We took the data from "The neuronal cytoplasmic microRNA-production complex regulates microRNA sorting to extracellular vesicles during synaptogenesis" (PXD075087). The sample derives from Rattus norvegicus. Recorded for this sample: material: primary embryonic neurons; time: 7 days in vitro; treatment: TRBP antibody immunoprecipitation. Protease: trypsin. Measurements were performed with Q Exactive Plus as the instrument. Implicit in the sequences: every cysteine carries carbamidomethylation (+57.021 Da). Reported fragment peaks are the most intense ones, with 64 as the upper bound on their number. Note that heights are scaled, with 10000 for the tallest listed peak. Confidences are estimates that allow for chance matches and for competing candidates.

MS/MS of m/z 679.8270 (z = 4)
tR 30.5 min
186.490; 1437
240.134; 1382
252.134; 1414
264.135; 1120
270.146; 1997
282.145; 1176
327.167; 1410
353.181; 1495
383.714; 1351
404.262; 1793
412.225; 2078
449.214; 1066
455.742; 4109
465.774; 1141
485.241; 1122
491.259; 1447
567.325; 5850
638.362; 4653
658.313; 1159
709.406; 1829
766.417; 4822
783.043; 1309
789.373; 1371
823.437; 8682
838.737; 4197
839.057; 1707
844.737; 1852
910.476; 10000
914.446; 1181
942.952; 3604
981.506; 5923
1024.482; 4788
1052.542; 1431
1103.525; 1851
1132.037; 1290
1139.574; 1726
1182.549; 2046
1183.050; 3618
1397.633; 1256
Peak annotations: 404.262 = y_3 | 567.325 = y_4 | 638.362 = y_5 | 709.406 = y_6 | 766.417 = y_7 | 383.714 = y_7(2+) | 823.437 = y_8 | 412.225 = y_8(2+) | 910.476 = y_9 | 455.742 = y_9(2+) | 981.506 = y_10 | 491.259 = y_10(2+) | 1052.542 = y_11 | 1139.574 = y_12 | 914.446 = y_18(2+) | 942.952 = y_19(2+) | 1024.482 = y_20(2+) | 1103.525 = y_22(2+) | 1132.037 = y_23(2+) | 1182.549 = y_24(2+) | 844.737 = y_26(3+) | 282.145 = b_3 | 353.181 = b_4 | 789.373 = b_16(2+) | 264.135 = b_3-H2O | 252.134 = internal-PAT-H2O | 270.146 = internal-PAT | 327.167 = internal-PATG | 1183.050 = y_24(2+)+i
Peptide: SPPATGSAYGSSQKEESAASGGAAYTKR (prob. 0.99)
Modifications: none | Formula: C113H178N34O44 | Monoisotopic mass: 2715.2736 Da | Mass error: +1.9 ppm